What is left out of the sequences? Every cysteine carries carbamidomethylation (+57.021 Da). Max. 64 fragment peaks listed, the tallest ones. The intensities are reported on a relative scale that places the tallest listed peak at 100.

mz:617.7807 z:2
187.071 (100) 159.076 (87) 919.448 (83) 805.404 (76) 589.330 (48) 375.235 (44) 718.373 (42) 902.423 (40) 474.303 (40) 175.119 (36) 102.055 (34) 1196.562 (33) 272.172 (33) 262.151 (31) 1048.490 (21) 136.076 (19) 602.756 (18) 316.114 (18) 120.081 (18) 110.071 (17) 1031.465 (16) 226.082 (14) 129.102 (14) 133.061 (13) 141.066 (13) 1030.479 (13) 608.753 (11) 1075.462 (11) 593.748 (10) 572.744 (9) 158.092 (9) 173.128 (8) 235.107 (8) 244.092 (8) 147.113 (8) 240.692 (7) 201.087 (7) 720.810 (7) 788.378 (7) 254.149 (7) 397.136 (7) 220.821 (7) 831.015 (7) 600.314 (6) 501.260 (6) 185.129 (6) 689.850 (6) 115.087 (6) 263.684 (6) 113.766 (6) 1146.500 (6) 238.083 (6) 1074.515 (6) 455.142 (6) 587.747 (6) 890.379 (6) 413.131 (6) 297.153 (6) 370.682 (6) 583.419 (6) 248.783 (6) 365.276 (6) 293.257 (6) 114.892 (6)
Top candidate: DAENSEDVLSR (99%)
Mods: none; Formula: C48H79N15O23; Monoisotopic mass: 1233.5473 Da; From protein: Exopolyphosphatase 1 (ppx1, P9WHV5); Protein positions: 85-95; Species: Mycobacterium tuberculosis
Fragment ions: 102.06 = immonium E; 158.09 = y1-NH3; 159.08 = a2; 175.12 = y1; 187.07 = b2; 201.09 = int(AE); 226.08 = int(EN-H2O); 244.09 = int(EN); 262.15 = y2; 316.11 = b3; 375.24 = y3; 413.13 = b4-NH3; 474.30 = y4; 589.33 = y5; 718.37 = y6; 788.38 = y7-NH3; 805.40 = y7; 902.42 = y8-NH3; 919.45 = y8; 1030.48 = y9-H2O; 1031.47 = y9-NH3; 1048.49 = y9

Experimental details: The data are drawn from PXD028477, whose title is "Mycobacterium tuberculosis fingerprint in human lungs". Species in the dataset: Homo sapiens and Mycobacterium tuberculosis H37Rv. For digestion, trypsin was used. Note that the instrument was Q Exactive HF-X.